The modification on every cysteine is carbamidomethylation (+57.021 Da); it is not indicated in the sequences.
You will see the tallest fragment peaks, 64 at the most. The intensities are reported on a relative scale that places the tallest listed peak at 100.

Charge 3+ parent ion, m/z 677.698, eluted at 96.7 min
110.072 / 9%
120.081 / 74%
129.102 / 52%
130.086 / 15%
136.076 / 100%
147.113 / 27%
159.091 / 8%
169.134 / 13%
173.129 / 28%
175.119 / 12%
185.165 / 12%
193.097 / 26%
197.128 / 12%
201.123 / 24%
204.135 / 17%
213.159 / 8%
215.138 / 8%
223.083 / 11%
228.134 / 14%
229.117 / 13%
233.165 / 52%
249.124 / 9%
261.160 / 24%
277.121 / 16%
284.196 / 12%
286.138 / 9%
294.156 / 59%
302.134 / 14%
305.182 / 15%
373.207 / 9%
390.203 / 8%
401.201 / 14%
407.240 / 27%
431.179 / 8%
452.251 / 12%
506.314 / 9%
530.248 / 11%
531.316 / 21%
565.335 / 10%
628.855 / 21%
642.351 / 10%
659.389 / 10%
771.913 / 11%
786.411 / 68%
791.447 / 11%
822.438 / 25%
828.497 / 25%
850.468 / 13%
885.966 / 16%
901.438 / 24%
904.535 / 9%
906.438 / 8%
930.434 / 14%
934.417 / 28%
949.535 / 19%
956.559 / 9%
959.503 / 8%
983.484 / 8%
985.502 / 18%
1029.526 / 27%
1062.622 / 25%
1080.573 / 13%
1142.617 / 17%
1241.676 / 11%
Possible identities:
1. IFEVSDVVIKDPSAEVGAR	confident
Monoisotopic mass: 2030.0684 Da; Share of listed intensity explained: 32%; Source protein: Phenylalanine--tRNA ligase beta subunit (GEV33_012085, A0A8J6H9S1); Protein positions: 1331-1349; Taxon: Tenebrio molitor; Observed mass: 2030.072 Da; Stretches of unproven order: S5-V7, P12-A18
Peak assignments: immonium F (120.08) | y1 (175.12) | internal VGA (228.13) | a2 (233.17) | b2 (261.16) | internal EVG (286.14) | internal VSD (302.13) | b3 (390.20) | internal VSDV (401.20) | internal EVSD (431.18) | y15(2+) (771.91) | y8 (786.41) | y17(2+) (885.97) | y9 (901.44) | y18(2+) (959.50) | y10 (1029.53) | y11 (1142.62) | y12 (1241.68)
Probably co-isolated: LPSYTEQDLYYQGVEVK, charge 3, m/z 678.00; its peaks: y1 (147.11) | y5 (531.32) | y7 (822.44) | b8 (934.42) | y8 (985.50)

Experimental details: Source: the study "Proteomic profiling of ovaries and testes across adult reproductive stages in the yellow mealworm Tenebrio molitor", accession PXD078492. Sample origin: Tenebrio molitor. Recorded for this sample: material: ovary; time: 1 days post-eclosion. Digest: trypsin. The mass spectrometer used was Q Exactive HF, with HCD as the fragmentation method.